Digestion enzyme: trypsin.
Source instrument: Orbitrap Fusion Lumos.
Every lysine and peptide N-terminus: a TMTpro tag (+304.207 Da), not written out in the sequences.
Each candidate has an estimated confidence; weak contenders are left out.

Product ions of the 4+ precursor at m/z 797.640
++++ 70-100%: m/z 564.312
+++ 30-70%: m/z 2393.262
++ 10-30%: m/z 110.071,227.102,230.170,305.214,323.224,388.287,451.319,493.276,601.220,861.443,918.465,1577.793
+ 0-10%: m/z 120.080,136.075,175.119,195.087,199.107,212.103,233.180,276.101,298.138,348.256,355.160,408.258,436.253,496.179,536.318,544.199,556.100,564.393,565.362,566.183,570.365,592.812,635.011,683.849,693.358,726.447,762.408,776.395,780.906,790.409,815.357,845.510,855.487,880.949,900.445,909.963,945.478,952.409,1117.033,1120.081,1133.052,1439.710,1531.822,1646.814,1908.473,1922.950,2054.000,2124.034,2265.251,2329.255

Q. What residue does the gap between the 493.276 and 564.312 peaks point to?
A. The gap amounts to 71.036; the matching residue is alanine (A) at residue mass 71.037.

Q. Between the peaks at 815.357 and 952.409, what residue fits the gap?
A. Peak-to-peak difference 137.052; matches histidine (H), residue mass 137.059.

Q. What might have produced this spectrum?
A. MGAPEAGM[Oxidation]AEYLFDKHTLGHGDES
Reliability: 0.99

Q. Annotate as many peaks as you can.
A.
| m/z | ion |
|---|---|
| 110.071 | immonium H |
| 120.080 | immonium F |
| 136.075 | immonium Y |
| 195.087 | int(GH) |
| 199.107 | int(PE-CO) |
| 227.102 | int(PE) |
| 276.101 | int(AGM[Oxidation]) |
| 298.138 | int(APE) |
| 305.214 | tag ion |
| 355.160 | int(GAPE) |
| 408.258 | a1 |
| 436.253 | b1 |
| 493.276 | b2 |
| 536.318 | a3 |
| 544.199 | y5 |
| 564.312 | b3 |
| 570.365 | int(KH) |
| 601.220 | y6 |
| 683.849 | y10-H2O(2+) |
| 762.408 | a5 |
| 790.409 | b5 |
| 815.357 | y8 |
| 861.443 | b6 |
| 918.465 | b7 |
| 952.409 | y9 |
| 1646.814 | y12 |
| 1922.950 | y14 |

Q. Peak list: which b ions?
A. b1, b2, b3, b5, b6 and b7.

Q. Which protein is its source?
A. Ferritin heavy chain (Fth1, P09528), residues 159 to 182.

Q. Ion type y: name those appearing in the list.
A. y5, y6, y8, y9, y12 and y14.